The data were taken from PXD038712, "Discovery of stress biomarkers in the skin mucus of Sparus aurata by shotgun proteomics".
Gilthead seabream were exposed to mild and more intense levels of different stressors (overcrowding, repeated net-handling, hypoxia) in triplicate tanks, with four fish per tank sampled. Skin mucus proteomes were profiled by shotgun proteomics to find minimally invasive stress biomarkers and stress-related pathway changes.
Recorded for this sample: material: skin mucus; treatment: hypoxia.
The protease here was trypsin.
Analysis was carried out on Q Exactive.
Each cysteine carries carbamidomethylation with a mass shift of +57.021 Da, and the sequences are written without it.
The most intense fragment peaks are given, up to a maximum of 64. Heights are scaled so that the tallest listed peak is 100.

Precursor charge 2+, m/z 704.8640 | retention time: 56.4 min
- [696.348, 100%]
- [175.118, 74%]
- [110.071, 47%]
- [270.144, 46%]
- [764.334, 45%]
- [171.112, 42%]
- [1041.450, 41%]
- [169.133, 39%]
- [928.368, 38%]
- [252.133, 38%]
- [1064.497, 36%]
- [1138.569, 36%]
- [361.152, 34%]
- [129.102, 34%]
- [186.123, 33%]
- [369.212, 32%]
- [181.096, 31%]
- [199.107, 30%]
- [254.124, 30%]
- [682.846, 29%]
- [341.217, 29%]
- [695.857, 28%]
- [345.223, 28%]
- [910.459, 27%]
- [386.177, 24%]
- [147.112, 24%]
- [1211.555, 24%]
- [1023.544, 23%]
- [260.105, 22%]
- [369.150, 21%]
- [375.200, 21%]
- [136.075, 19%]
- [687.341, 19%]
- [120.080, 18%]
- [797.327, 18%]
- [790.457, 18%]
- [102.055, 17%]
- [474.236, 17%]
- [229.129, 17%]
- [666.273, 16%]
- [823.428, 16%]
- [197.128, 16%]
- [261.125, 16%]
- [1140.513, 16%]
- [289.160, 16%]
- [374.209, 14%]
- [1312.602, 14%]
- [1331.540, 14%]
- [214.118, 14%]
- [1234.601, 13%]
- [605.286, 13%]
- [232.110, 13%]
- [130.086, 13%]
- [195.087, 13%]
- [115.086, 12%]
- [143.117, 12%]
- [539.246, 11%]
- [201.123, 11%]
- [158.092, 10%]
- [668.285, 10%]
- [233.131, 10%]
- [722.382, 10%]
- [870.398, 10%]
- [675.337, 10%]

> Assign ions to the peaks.
175.12 y_1 +R | 345.22 y_3 +VA | 722.38 y_6 +FTE | 823.43 y_7 +T | 910.46 y_8 +S | 1023.54 y_9 +L | 1138.57 y_10 +D | 386.18 b_3 +NRD | 687.34 b_6 +LST | 1064.50 b_9 +FTE | 1234.60 b_11 +VA | 158.09 y_1-NH3 | 229.13 y_2-NH3 | 254.12 b_2-NH3 | 369.15 b_3-NH3 | 695.86 precursor-H2O^2 | 696.35 precursor-NH3^2 | 102.06 E immonium | 120.08 F immonium

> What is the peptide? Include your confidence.
NRDLSTFTEVAR (confidence 0.99)
Probably co-isolated: NVM[+15.9949]LLPVGSSDDGAHSQNEK, 3+, precursor 705.33. Ions: 147.11 y_1 | 214.12 b_2 | 361.15 b_3 | 474.24 b_4 | 605.29 y_5 | 870.40 y_8 | 1331.54 y_13